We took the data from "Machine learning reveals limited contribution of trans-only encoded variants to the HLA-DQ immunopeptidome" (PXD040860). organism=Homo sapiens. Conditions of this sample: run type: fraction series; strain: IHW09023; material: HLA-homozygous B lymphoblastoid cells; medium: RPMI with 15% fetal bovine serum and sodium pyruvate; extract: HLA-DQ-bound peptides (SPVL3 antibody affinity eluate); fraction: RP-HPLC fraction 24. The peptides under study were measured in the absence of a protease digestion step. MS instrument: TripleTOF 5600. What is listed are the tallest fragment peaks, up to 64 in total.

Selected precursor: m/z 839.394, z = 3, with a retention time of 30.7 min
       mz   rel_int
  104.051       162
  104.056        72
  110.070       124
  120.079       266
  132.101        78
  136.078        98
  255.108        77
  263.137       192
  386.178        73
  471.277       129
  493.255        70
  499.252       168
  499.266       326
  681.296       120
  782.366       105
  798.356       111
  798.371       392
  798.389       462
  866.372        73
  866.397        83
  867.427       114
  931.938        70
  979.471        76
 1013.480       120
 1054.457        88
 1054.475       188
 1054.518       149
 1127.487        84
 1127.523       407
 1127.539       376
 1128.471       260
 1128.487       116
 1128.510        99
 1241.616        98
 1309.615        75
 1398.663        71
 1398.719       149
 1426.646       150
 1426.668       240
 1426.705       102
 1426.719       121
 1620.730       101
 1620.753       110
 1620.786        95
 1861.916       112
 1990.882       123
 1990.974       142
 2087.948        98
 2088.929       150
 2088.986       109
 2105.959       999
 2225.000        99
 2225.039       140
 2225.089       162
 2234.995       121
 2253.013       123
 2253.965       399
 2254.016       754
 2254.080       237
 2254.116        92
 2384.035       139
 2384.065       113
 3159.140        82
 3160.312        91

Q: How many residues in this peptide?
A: Length: 22 residues.

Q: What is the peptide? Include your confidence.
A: DRNLPSDSQDLGQHGLEEDFML
Certainty: 0.99

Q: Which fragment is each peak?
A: imm. M at 104.051; imm. H at 110.070; imm. F at 120.079; y1 at 132.101; b2-NH3 at 255.108; y2 at 263.137; b3 at 386.178; b4 at 499.266; b14++ at 782.366; b7 at 798.371; b16++ at 867.427; b17++ at 931.938; b9 at 1013.480; b20++ at 1127.487; b10 at 1128.487; b11 at 1241.616; a13 at 1398.663; b13 at 1426.646; b15 at 1620.730; b19-H2O at 2088.929; b20 at 2254.016; y21-NH3 at 2384.065

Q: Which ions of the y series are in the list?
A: y1 and y2.